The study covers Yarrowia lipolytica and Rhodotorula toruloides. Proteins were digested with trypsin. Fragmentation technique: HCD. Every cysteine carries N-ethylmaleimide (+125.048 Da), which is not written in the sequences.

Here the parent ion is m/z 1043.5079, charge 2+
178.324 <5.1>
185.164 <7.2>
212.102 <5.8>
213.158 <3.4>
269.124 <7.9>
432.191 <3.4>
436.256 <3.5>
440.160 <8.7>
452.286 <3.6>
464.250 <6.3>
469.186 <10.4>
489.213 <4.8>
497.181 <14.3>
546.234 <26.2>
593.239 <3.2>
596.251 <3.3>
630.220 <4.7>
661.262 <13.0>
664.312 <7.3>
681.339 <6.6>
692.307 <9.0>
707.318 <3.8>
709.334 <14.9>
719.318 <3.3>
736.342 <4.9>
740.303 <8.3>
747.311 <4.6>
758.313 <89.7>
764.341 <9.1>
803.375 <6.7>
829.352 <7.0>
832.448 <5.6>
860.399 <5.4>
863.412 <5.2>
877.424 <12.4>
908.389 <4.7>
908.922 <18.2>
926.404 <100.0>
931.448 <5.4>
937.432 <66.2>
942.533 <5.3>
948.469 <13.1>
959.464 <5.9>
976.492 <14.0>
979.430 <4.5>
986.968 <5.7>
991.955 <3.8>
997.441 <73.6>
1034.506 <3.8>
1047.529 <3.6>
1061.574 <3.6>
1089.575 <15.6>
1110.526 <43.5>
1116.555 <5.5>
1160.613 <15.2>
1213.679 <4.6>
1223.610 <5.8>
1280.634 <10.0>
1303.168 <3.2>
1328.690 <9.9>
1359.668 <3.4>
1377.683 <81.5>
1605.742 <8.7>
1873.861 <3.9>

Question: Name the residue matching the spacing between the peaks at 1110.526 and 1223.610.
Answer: The match is leucine or isoleucine (L/I): gap 113.084, residue mass 113.084.

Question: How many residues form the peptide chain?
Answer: A total of 20 residues.

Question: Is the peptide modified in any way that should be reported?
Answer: Yes, the peptide carries deamidation on N15.

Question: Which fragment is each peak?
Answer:
926.404  y9
758.313  y7
1377.683  y14
997.441  y10
937.432  y18 2+
1110.526  y11
546.234  y5
908.922  y17 2+
1089.575  b10
1160.613  b11
709.334  b6
497.181  internal GPNC
976.492  b9
661.262  y6
1280.634  y13
692.307  b6-NH3
440.160  internal PNC
1605.742  y15
269.124  internal GPN
185.164  a2
829.352  y8
803.375  y15 2+
681.339  a6
464.250  b5-NH3
959.464  b9-NH3
212.102  internal PN
1223.610  y12
986.968  y19 2+
860.399  y16 2+
863.412  b8
489.213  y4
1873.861  y18
707.318  internal PNCPGI
1034.506  precursor-H2O 2+
452.286  internal PGIIA
1061.574  a10
432.191  y3
213.158  b2

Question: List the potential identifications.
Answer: LVGPNCPGIIAPAPN(deam)GGGCK (99%)

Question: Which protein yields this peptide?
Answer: Succinate--CoA ligase [ADP-forming] subunit alpha, mitochondrial (Rt10032_c07g3128, A0A511KFG5, Rhodotorula toruloides), residues 332 to 351 (shared; other genes: 3).

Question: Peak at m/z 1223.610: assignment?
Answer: The peak at m/z 1223.610 comes from y12, that is, the last 12 residues (IIAPAPNGGGCK), charge 1+.

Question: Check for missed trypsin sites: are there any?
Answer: None.